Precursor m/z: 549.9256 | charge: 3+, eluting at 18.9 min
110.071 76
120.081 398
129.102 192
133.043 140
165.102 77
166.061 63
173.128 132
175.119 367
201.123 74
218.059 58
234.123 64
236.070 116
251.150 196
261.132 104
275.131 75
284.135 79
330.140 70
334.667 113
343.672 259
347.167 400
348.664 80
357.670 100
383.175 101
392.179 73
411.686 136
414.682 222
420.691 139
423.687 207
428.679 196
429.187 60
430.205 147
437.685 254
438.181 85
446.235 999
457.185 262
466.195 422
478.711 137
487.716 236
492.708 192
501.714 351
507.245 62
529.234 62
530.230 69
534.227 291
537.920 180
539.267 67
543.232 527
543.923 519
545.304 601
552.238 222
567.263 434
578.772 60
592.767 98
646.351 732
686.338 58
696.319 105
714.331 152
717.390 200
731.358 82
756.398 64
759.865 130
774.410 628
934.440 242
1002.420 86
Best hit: EGSRHFC[Carbamidomethyl]GATVVGDR (confidence 99%)
Modifications: carbamidomethylation on C7 | Calculated mass: 1646.7583 Da | Mass error: -2.0 ppm | Bonds covered: 12 of 14
Peak identities: y1 at 175.119, y3 at 347.167, y4 at 446.235, y5 at 545.304, y6 at 646.351, y7 at 717.390, y8 at 774.410, y9 at 934.440, y13 2+ at 731.358, y14 2+ at 759.865, b4 at 430.205, b5 at 567.263, b5 2+ at 284.135, b6 at 714.331, b6 2+ at 357.670, b7 2+ at 437.685, b8 2+ at 466.195, b9 at 1002.420, b9 2+ at 501.714, b10 2+ at 552.238, y3-NH3 at 330.140, y8-H2O at 756.398, b5-H2O 2+ at 275.131, b6-H2O at 696.319, b6-H2O 2+ at 348.664, b7-H2O 2+ at 428.679, b8-H2O 2+ at 457.185, b9-H2O 2+ at 492.708, b10-H2O 2+ at 543.232, b11-H2O 2+ at 592.767, a5 at 539.267, a6 at 686.338, prec-H2O 3+ at 543.923, int TV-CO at 173.128, int TV at 201.123, int C[Carbamidomethyl]G at 218.059, H immonium at 110.071, F immonium at 120.081, C(cam) immonium at 133.043

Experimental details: Conditions of this sample: run type: standard. Dissociation method: HCD. Material: synthetic peptides.